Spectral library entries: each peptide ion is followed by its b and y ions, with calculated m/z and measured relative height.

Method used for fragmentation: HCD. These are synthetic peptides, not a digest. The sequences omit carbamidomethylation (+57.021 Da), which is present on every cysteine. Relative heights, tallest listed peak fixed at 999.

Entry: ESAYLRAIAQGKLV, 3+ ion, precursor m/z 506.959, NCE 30
m=118.0863 h=253 = y1, m=217.0819 h=176 = b2, m=231.1703 h=321 = y2, m=272.6763 h=107 = y5++
m=308.1949 h=127 = y6++, m=359.2653 h=151 = y3, m=416.2867 h=570 = y4, m=478.3060 h=490 = y9++
m=534.8480 h=999 = y10++, m=544.3453 h=373 = y5, m=615.3824 h=725 = y6, m=616.3797 h=907 = y11++
m=651.8983 h=578 = y12++, m=695.4142 h=154 = y13++, m=799.5036 h=51 = y8, m=975.5258 h=66 = b9

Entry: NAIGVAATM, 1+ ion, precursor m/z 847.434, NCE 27
m=150.0583 h=20 = y1, m=186.0873 h=297 = b2, m=251.1060 h=144 = y2, m=299.1714 h=937 = b3
m=322.1431 h=86 = y3, m=356.1928 h=999 = b4, m=393.1802 h=72 = y4, m=455.2613 h=689 = b5
m=492.2487 h=74 = y5, m=526.2984 h=494 = b6, m=549.2701 h=162 = y6, m=597.3355 h=307 = b7
m=662.3542 h=196 = y7, m=698.3832 h=226 = b8, m=733.3913 h=14 = y8

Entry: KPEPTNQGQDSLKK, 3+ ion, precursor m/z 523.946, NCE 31
m=147.1128 h=413 = y1, m=226.1550 h=458 = b2, m=238.1656 h=117 = y4++, m=275.2078 h=298 = y2
m=277.1526 h=61 = b5++, m=295.6790 h=53 = y5++, m=334.1741 h=291 = b6++, m=355.1976 h=580 = b3
m=359.7083 h=55 = y6++, m=388.2191 h=212 = y7++, m=388.2918 h=86 = y3, m=398.2034 h=165 = b7++
m=426.7141 h=161 = b8++, m=452.2484 h=187 = y8++, m=452.2504 h=187 = b4, m=475.3239 h=372 = y4
m=490.7434 h=30 = b9++, m=509.2698 h=150 = y9++, m=548.2569 h=30 = b10++, m=553.2980 h=478 = b5
m=559.7936 h=28 = y10++, m=590.3508 h=719 = y5, m=608.3200 h=650 = y11++, m=667.3409 h=626 = b6
m=672.8413 h=98 = y12++, m=712.3624 h=50 = b13++, m=718.4094 h=309 = y6, m=721.3677 h=582 = y13++
m=775.4308 h=999 = y7, m=795.3995 h=107 = b7, m=852.4210 h=100 = b8, m=903.4894 h=92 = y8
m=980.4796 h=14 = b9, m=1017.5323 h=39 = y9, m=1095.5065 h=23 = b10, m=1118.5801 h=16 = y10
m=1215.6328 h=73 = y11, m=1295.6227 h=48 = b12

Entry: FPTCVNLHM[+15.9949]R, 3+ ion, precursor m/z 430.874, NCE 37
m=175.1190 h=999 = y1, m=230.1103 h=183 = y3++, m=245.1284 h=78 = b2, m=322.1544 h=426 = y2
m=343.6738 h=130 = y5++, m=393.2080 h=128 = y6++, m=459.2133 h=759 = y3, m=473.2233 h=243 = y7++
m=506.2068 h=83 = b4, m=523.7471 h=209 = y8++, m=572.2973 h=275 = y4, m=686.3403 h=673 = y5
m=719.3181 h=23 = b6, m=785.4087 h=431 = y6, m=945.4393 h=119 = y7, m=1046.4869 h=32 = y8

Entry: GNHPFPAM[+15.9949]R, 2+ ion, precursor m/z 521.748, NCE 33
m=172.0717 h=12 = b2, m=175.1190 h=81 = y1, m=309.1306 h=601 = b3, m=367.6863 h=127 = y6++
m=406.1833 h=17 = b4, m=436.2158 h=238 = y7++, m=490.2442 h=364 = y4, m=553.2518 h=51 = b5
m=637.3126 h=100 = y5, m=734.3654 h=999 = y6, m=868.3770 h=17 = b8, m=871.4243 h=21 = y7

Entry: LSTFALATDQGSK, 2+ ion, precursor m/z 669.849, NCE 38
m=147.1128 h=898 = y1, m=201.1234 h=624 = b2, m=234.1448 h=193 = y2, m=291.1663 h=311 = y3
m=419.2249 h=593 = y4, m=534.2518 h=433 = y5, m=635.2995 h=627 = y6, m=706.3366 h=999 = y7
m=819.4207 h=749 = y8, m=890.4578 h=592 = y9, m=1037.5262 h=239 = y10

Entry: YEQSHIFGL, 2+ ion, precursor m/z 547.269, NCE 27
m=132.1019 h=504 = y1, m=189.1234 h=842 = y2, m=293.1132 h=990 = b2, m=336.1918 h=347 = y3
m=379.6770 h=166 = b6++, m=401.2163 h=80 = y7++, m=453.2112 h=79 = b7++, m=481.7220 h=72 = b8++
m=586.3348 h=176 = y5, m=645.2627 h=415 = b5, m=673.3668 h=337 = y6, m=758.3468 h=664 = b6
m=801.4254 h=999 = y7, m=905.4152 h=717 = b7, m=930.4680 h=528 = y8, m=962.4366 h=422 = b8

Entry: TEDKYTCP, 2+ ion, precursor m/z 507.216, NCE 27
m=116.0706 h=999 = y1, m=231.0975 h=331 = b2, m=276.1013 h=98 = y2, m=346.1245 h=72 = b3
m=540.2123 h=50 = y4, m=637.2828 h=74 = b5, m=738.3304 h=217 = b6, m=783.3342 h=352 = y6
m=898.3611 h=325 = b7, m=912.3768 h=71 = y7

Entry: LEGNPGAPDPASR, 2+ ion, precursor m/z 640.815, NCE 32
m=175.1190 h=23 = y1, m=243.1339 h=299 = b2, m=262.1510 h=14 = y2, m=300.1554 h=81 = b3
m=321.6639 h=28 = y6++, m=333.1881 h=3 = y3, m=357.1825 h=12 = y7++, m=414.1983 h=147 = b4
m=430.2408 h=822 = y4, m=434.2196 h=432 = y9++, m=491.2411 h=14 = y10++, m=511.2511 h=19 = b5
m=545.2678 h=16 = y5, m=568.2725 h=14 = b6, m=584.2731 h=3 = y12++, m=639.3097 h=47 = b7
m=642.3206 h=617 = y6, m=713.3577 h=109 = y7, m=770.3792 h=189 = y8, m=851.3893 h=10 = b9
m=867.4319 h=999 = y9, m=981.4749 h=23 = y10, m=1038.4963 h=183 = y11, m=1167.5389 h=13 = y12

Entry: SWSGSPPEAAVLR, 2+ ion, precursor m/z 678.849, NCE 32
m=175.1190 h=51 = y1, m=274.1186 h=358 = b2, m=288.2030 h=8 = y2, m=361.1506 h=37 = b3
m=378.2242 h=67 = y7++, m=387.2714 h=10 = y3, m=418.1721 h=15 = b4, m=426.7505 h=541 = y8++
m=458.3085 h=32 = y4, m=505.2041 h=36 = b5, m=529.3456 h=75 = y5, m=658.3882 h=40 = y6
m=755.4410 h=220 = y7, m=852.4938 h=999 = y8, m=939.5258 h=116 = y9, m=996.5472 h=269 = y10
m=1083.5793 h=705 = y11

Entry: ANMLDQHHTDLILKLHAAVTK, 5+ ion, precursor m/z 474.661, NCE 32
m=147.1128 h=999 = y1, m=186.0873 h=967 = b2, m=248.1605 h=691 = y2, m=313.6847 h=355 = y6++
m=347.2289 h=156 = y3, m=370.2267 h=209 = y7++, m=418.2660 h=258 = y4, m=434.2742 h=368 = y8++
m=474.9608 h=105 = y13+++, m=489.3031 h=443 = y5, m=490.8162 h=756 = y9++, m=520.6471 h=95 = y14+++
m=547.3582 h=209 = y10++, m=566.3334 h=420 = y15+++, m=609.0196 h=96 = y16+++, m=626.3621 h=769 = y6
m=647.3619 h=755 = y17+++, m=661.4138 h=277 = y12++, m=685.0566 h=559 = y18+++, m=711.9376 h=194 = y13++
m=739.4461 h=487 = y7, m=780.4670 h=297 = y14++, m=867.5411 h=274 = y8, m=980.6251 h=181 = y9

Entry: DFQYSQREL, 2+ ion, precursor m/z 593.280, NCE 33
m=132.1019 h=75 = y1, m=261.1445 h=11 = y2, m=263.1026 h=538 = b2, m=273.1557 h=3 = y4++
m=316.6718 h=43 = y5++, m=391.1612 h=327 = b3, m=398.2034 h=7 = y6++, m=417.2456 h=211 = y3
m=463.2118 h=6 = b7++, m=545.3042 h=194 = y4, m=554.2245 h=38 = b4, m=632.3362 h=866 = y5
m=641.2566 h=6 = b5, m=795.3995 h=999 = y6, m=923.4581 h=326 = y7, m=925.4163 h=24 = b7
m=1054.4589 h=11 = b8

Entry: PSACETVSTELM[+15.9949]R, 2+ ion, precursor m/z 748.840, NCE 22
m=175.1190 h=59 = y1, m=185.0921 h=175 = b2, m=256.1292 h=141 = b3, m=322.1544 h=37 = y2
m=416.1598 h=136 = b4, m=435.2384 h=155 = y3, m=545.2025 h=285 = b5, m=564.2810 h=119 = y4
m=621.2787 h=48 = y10++, m=646.2501 h=224 = b6, m=656.7972 h=124 = y11++, m=665.3287 h=236 = y5
m=700.3132 h=47 = y12++, m=745.3185 h=384 = b7, m=752.3607 h=999 = y6, m=832.3505 h=91 = b8
m=851.4291 h=327 = y7, m=933.3982 h=30 = b9, m=952.4768 h=515 = y8, m=1062.4408 h=88 = b10
m=1081.5194 h=275 = y9, m=1241.5500 h=265 = y10, m=1312.5872 h=261 = y11, m=1322.5603 h=46 = b12
m=1399.6191 h=154 = y12